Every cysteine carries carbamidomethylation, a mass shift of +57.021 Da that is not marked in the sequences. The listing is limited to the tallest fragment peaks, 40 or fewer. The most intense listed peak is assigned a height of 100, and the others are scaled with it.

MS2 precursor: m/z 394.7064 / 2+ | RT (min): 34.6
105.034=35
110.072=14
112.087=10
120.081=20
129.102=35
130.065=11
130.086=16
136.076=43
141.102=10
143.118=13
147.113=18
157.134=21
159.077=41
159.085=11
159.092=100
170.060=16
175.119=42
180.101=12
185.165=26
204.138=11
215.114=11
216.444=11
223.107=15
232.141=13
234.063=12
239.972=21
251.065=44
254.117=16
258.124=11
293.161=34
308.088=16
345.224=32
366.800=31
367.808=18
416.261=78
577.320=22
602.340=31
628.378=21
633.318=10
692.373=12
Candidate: DAWALGR
Confidence: 99%
Modifications: none; Precursor mass error: +0.7 ppm; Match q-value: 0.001; Protein match: 1,4-alpha-glucan branching enzyme GlgB (glgB, P9WN45); Order not shown by the fragments: D1-A2
Assignments:
175.12 → y1
232.14 → y2
345.22 → y3
416.26 → y4
602.34 → y5
215.11 → y2-NH3
293.16 → y5-NH3^2
159.08 → a2
112.09 → immonium R-NH3
159.09 → immonium W

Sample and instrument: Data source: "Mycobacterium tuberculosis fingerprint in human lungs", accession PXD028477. Species listed for the study: Homo sapiens and Mycobacterium tuberculosis H37Rv. EBC lyophilised; 35 µg protein in 5% SDS, TCEP/chloroacetamide, S-Trap trypsin digestion; nanoLC C18 50 cm, 60 min gradient, Q Exactive HF-X DDA top12 HCD; Mascot search against human and M. tuberculosis H37Rv. For digestion, trypsin was used. The data come from Q Exactive HF-X.